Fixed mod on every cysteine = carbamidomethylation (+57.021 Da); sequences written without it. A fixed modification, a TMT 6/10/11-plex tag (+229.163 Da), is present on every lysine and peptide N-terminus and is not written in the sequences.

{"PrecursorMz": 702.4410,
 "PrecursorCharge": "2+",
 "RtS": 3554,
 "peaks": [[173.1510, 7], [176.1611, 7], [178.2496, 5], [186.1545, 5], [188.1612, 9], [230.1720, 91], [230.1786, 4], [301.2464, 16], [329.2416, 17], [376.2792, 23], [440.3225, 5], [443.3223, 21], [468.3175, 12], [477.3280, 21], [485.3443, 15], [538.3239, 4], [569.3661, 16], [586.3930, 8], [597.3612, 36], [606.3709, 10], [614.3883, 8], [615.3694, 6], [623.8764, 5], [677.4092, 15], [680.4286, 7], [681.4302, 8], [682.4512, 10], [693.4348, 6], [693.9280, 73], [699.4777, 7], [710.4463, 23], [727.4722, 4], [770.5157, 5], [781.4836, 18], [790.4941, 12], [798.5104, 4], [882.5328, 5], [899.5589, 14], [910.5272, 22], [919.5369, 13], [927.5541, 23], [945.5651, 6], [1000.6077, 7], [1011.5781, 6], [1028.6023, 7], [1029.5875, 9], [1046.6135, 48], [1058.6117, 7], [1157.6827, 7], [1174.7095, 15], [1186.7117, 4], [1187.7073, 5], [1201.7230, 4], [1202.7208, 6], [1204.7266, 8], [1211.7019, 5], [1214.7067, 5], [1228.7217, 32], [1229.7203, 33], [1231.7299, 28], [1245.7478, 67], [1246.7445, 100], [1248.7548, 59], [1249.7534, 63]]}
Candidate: VREIAETK, 0.99
Modified residues: only the fixed ones; Molecular formula: C56[13C]8H112N14[15N]2O18; Error: +8.9 ppm; Bonds covered: 7 of 7; Observed mass: 1402.867 Da
What each peak is:
- y1, 376.2792
- y2, 477.3280
- y3, 606.3709
- y4, 677.4092
- y5, 790.4941
- y6, 919.5369
- y7^2, 538.3239
- b1, 329.2416
- b2, 485.3443
- b3, 614.3883
- b4, 727.4722
- b5, 798.5104
- b6, 927.5541
- b7, 1028.6023
- y7-17, 1058.6117
- b2-17, 468.3175
- b3-17, 597.3612
- b4-17, 710.4463
- b5-17, 781.4836
- b6-17, 910.5272
- b7-17, 1011.5781
- a1, 301.2464
- a3, 586.3930
- a4, 699.4777
- a5, 770.5157
- a6, 899.5589
- a7, 1000.6077
- precursor-18^2, 693.4348
- precursor-17^2, 693.9280
- whole tag, 230.1720

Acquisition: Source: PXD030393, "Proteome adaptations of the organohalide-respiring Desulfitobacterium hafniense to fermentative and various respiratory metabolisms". The analysed material came from Desulfitobacterium hafniense DCB-2. Sample conditions: strain: DCB-2; material: cells; extract: OFF-Gel peptide fraction; fraction: 07. Enzyme: trypsin. The fragmentation method was HCD, and the measurements were made on Orbitrap Fusion Lumos.